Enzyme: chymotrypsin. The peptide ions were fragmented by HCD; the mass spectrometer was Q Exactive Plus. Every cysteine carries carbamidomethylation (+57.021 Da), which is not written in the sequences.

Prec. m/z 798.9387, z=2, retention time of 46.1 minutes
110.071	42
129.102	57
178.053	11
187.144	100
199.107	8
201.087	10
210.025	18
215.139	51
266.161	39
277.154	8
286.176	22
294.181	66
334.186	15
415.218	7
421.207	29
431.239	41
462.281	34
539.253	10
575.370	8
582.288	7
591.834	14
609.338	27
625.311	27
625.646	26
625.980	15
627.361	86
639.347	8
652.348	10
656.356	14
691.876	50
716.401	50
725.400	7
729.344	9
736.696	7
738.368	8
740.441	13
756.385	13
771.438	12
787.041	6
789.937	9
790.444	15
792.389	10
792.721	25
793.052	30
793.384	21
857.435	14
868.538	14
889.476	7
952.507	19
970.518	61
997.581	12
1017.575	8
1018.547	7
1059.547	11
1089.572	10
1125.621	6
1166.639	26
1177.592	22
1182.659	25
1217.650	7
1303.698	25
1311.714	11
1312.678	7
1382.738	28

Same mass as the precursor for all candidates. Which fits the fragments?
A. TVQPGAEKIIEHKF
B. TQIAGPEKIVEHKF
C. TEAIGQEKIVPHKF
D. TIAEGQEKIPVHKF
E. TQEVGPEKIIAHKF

It is D, TIAEGQEKIPVHKF. Matched b and y ions stand at 6 for A, 6 for B, 17 for C, 22 for D and 6 for E.

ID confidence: 99%
Assignments: 110.071 H immonium, 187.144 a2, 201.087 AE internal, 215.139 b2, 266.161 HK internal, 277.154 y2-NH3, 286.176 b3, 294.181 y2, 334.186 PVH internal, 415.218 b4, 431.239 y3, 462.281 PVHK internal, 582.288 b6-H2O, 591.834 y10(2+), 627.361 y5, 652.348 b12(2+), 656.356 y11(2+), 691.876 y12(2+), 716.401 b13(2+), 729.344 b7, 740.441 y6, 789.937 p-H2O(2+), 790.444 p-H2O(2+) iso1, 857.435 b8, 868.538 y7, 952.507 b9-H2O, 970.518 b9, 997.581 y8, 1166.639 b11, 1182.659 y10, 1303.698 b12, 1311.714 y11, 1382.738 y12